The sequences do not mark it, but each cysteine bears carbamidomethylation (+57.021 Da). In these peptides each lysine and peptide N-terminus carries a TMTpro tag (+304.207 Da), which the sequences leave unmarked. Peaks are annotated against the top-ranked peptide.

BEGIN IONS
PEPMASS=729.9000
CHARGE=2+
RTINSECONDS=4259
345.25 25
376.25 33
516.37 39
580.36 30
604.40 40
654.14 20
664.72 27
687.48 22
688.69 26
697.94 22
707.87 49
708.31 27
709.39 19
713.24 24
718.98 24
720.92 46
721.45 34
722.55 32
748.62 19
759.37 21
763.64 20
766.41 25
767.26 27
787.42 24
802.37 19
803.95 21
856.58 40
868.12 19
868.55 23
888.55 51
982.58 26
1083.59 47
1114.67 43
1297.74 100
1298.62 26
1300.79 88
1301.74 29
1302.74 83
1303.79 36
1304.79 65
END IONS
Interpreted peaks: {"y3 +GLR": 345.25, "y8": 982.58, "y9 +T": 1083.59, "b1 +A": 376.25, "b4 +TFY": 787.42, "b5 +T": 888.55, "b7 +PE": 1114.67, "p-H2O++": 720.92}
Proposed sequence: ATFYTPEGLR (99%)
Formula: C61[13C]7H104N14[15N]2O19
Error: +1.0 ppm
Backbone bonds with an ion: 5 of 9
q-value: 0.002

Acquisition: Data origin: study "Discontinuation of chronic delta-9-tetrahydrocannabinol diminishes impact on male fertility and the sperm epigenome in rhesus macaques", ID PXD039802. Origin (species): Macaca mulatta. Recorded for this sample: run type: fraction series; material: seminal fluid; mixed conditions: pre-THC, moderate THC, heavy THC and post-discontinuation samples plus pooled reference. Digestion protease: trypsin. These spectra were measured on Orbitrap Fusion. Fragment tolerance: 0.5 m/z.